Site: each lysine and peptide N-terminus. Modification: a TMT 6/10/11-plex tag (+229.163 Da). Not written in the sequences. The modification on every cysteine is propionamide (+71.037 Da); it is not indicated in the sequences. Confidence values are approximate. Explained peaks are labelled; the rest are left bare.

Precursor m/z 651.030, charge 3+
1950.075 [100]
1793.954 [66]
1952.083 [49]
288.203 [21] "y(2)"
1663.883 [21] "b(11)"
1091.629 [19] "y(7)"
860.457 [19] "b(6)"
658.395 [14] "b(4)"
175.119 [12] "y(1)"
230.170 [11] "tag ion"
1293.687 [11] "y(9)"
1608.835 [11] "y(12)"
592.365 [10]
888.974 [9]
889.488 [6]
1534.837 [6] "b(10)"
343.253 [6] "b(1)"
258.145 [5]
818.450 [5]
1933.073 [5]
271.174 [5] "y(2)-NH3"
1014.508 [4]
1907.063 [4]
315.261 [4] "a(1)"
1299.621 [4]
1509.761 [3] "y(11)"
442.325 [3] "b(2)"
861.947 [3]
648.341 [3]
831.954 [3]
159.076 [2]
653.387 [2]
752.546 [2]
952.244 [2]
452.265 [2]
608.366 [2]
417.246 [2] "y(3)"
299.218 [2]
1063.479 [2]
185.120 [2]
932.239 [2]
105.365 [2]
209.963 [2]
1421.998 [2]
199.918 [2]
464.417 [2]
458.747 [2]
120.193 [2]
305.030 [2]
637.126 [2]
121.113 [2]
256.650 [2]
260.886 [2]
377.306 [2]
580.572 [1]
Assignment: IVTDSDSKTEELR [99%]
Elemental formula: C77[13C]8H145N19[15N]2O30; Theoretical neutral mass: 1950.0675 Da; Organism: Mus musculus; Observed mass: 1950.068 Da

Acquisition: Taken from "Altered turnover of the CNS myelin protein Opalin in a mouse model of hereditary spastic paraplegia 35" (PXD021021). The sample material stems from Mus musculus. The sample: material: brain myelin; mixed conditions: wild type and FA2H knockout at 6, 13 and 17 months. Protease used: trypsin. Analysis was carried out on LTQ Orbitrap Velos. Note that fragments of known charge are reported as if singly charged.